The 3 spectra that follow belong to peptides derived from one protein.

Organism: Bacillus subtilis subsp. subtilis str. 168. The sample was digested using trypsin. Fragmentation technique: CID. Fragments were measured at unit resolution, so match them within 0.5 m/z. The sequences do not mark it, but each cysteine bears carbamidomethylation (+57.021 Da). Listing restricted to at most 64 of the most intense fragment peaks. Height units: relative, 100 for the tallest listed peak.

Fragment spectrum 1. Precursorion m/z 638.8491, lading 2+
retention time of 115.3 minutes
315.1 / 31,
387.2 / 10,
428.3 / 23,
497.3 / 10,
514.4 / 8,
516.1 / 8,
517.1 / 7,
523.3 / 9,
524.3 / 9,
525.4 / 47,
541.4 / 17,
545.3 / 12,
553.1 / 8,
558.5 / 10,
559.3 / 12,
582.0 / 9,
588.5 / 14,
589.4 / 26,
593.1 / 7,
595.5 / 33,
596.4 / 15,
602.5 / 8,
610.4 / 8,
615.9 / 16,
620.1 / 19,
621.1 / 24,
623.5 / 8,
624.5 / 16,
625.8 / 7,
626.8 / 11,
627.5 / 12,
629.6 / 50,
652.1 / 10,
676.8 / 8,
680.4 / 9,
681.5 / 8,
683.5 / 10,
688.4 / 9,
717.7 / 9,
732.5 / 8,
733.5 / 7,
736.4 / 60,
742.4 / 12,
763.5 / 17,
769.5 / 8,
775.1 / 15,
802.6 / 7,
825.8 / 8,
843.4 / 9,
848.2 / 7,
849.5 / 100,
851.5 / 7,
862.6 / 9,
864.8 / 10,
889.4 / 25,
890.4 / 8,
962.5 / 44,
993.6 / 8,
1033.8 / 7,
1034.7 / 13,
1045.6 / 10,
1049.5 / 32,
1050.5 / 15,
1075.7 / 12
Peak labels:
mz,ion
589.4,y5
736.4,y6 +F
849.5,y7 +L
962.5,y8 +I
1075.7,y9 +L
582.0,y10^2+ +S
315.1,b3 +NSL
428.3,b4 +I
541.4,b5 +L
688.4,b6 +F
1045.6,b9 +DEI
523.3,b5-H2O
629.6,parent-H2O^2+
Proposed peptide: NSLILFDEIGR, 99%

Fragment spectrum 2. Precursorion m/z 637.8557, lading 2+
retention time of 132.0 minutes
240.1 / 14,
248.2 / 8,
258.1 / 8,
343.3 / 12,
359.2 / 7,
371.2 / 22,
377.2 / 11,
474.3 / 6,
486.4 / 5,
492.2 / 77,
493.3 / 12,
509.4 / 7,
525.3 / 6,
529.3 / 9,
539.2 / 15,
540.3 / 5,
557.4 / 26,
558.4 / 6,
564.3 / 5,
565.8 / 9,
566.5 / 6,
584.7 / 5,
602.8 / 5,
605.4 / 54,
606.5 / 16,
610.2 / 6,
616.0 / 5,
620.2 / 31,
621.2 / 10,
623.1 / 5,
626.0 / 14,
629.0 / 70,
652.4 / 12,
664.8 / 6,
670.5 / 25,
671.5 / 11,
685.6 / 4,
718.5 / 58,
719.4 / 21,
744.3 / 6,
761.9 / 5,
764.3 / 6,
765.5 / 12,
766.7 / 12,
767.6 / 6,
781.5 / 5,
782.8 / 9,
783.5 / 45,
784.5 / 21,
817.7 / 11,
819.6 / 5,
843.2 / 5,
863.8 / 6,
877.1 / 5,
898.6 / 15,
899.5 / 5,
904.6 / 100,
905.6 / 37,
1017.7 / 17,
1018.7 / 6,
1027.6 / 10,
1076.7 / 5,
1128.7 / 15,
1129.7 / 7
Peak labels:
mz,ion
248.2,y2 +TK
377.2,y3 +E
492.2,y4 +D
605.4,y5 +L
718.5,y6 +L
904.6,y7 +W
1017.7,y8 +L
509.4,y8^2+
258.1,b3 +GSL
371.2,b4 +L
557.4,b5 +W
670.5,b6 +L
783.5,b7 +L
898.6,b8 +D
1027.6,b9 +E
1128.7,b10 +T
359.2,y3-H2O
474.3,y4-H2O
240.1,b3-H2O
652.4,b6-H2O
765.5,b7-H2O
343.3,a4
629.0,parent-H2O^2+
493.3,y4 13C
558.4,b5 13C
606.5,y5 13C
671.5,b6 13C
719.4,y6 13C
784.5,b7 13C
899.5,b8 13C
905.6,y7 13C
1018.7,y8 13C
1129.7,b10 13C
Proposed peptide: GSLLWLLDETK, 99%

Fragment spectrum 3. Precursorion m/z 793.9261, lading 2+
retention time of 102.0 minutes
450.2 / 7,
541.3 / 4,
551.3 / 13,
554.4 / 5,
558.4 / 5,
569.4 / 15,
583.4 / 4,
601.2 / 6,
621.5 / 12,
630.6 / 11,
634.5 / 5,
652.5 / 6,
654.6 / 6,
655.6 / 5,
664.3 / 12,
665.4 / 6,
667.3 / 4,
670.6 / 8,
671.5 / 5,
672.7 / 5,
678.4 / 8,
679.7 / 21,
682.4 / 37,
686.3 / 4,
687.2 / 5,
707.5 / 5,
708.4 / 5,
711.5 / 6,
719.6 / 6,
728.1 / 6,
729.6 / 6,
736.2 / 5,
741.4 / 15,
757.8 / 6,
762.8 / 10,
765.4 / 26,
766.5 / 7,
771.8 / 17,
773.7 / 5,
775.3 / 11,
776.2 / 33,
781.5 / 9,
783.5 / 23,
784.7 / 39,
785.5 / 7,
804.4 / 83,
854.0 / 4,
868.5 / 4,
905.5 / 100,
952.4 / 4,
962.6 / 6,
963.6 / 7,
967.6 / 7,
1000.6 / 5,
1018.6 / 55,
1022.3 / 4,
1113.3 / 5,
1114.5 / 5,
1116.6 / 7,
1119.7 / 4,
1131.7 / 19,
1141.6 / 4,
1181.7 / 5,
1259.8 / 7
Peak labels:
mz,ion
450.2,y4
707.5,y7 +GTV
804.4,y8 +P
905.5,y9 +T
1018.6,y10 +I
1131.7,y11 +L
1259.8,y12 +Q
630.6,y12^2+
569.4,b5
682.4,b6 +I
783.5,b7 +T
1000.6,y10-H2O
621.5,y12-H2O^2+
551.3,b5-H2O
664.3,b6-H2O
765.4,b7-H2O
1119.7,b11-H2O
541.3,a5
654.6,a6
784.7,parent-H2O^2+
Proposed peptide: EVVQLITPGTVMDGK, 99%

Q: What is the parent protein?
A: DNA mismatch repair protein MutS (mutS, P49849).

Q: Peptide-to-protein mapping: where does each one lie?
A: EVVQLITPGTVMDGK (103-117), GSLLWLLDETK (273-283), NSLILFDEIGR (675-685).

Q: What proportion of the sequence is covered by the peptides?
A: 4% of the protein: 37 of 858 residues.